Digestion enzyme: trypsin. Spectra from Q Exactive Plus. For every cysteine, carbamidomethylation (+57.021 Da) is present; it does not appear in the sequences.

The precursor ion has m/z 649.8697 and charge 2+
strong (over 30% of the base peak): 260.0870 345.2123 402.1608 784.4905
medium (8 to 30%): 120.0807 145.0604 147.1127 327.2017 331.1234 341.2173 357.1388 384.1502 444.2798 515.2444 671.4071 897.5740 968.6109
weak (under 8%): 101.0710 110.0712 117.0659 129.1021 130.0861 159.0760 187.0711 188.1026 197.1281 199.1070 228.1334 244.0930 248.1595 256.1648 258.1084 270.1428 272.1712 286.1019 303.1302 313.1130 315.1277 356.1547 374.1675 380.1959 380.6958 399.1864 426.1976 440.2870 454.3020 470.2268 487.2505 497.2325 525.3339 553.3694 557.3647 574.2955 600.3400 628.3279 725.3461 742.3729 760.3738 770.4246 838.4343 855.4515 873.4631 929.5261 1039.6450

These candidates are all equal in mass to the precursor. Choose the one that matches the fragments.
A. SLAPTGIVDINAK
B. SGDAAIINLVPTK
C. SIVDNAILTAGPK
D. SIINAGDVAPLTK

B fits best.

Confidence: 99%
Marked peaks:
  117.0659 a2
  129.1021 y1-H2O
  130.0861 y1-NH3
  145.0604 b2
  147.1127 y1
  159.0760 int. DA-CO
  187.0711 int. DA
  197.1281 int. VP
  199.1070 int. PT
  228.1334 int. IN
  244.0930 int. GDA
  248.1595 y2
  256.1648 int. AAI
  258.1084 int. DAA
  260.0870 b3
  303.1302 a4
  313.1130 b4-H2O
  315.1277 int. GDAA
  327.2017 y3-H2O
  331.1234 b4
  341.2173 int. IIN
  345.2123 y3
  374.1675 a5
  384.1502 b5-H2O
  402.1608 b5
  440.2870 y8-H2O 2+
  444.2798 y4
  454.3020 int. IINL
  487.2505 a6
  497.2325 b6-H2O
  515.2444 b6
  557.3647 y5
  628.3279 b7
  671.4071 y6
  725.3461 b8-NH3
  742.3729 b8
  784.4905 y7
  838.4343 b9-NH3
  855.4515 b9
  897.5740 y8
  968.6109 y9
  1039.6450 y10